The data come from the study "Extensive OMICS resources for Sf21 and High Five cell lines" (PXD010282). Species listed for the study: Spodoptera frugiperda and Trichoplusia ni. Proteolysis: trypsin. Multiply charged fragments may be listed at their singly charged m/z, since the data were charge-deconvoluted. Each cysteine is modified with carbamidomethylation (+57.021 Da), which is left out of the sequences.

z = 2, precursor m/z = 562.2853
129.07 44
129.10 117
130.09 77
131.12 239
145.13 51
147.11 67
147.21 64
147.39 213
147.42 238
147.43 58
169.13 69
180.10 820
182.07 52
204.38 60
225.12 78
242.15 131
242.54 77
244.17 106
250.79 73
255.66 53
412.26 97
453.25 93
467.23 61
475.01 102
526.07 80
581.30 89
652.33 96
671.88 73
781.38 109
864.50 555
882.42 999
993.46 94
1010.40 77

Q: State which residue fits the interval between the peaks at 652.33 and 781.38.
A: Measured gap 129.05 versus residue mass 129.04: a match to glutamate (E).

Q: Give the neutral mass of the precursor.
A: Take the m/z, subtract 1.00728, multiply what remains by 2, and you get 1122.556 Da.

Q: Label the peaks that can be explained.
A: 147.11 [y1 +K]; 581.30 [y5]; 652.33 [y6 +A]; 781.38 [y7 +E]; 882.42 [y8 +T]; 242.15 [b2 +LQ]; 129.10 [y1-H2O]; 130.09 [y1-NH3]; 993.46 [y9-NH3]; 225.12 [b2-NH3]

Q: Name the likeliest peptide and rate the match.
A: {"LQTEAFSAEK": "99%"}

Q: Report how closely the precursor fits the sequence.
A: m/z (calc) = 562.2851; error = +0.3 ppm.

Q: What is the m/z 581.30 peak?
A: Identity of m/z 581.30: y5 - the last 5 residues (FSAEK), charge 1+.

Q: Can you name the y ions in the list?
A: y1, y5, y6, y7 and y8.

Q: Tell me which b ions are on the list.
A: b2.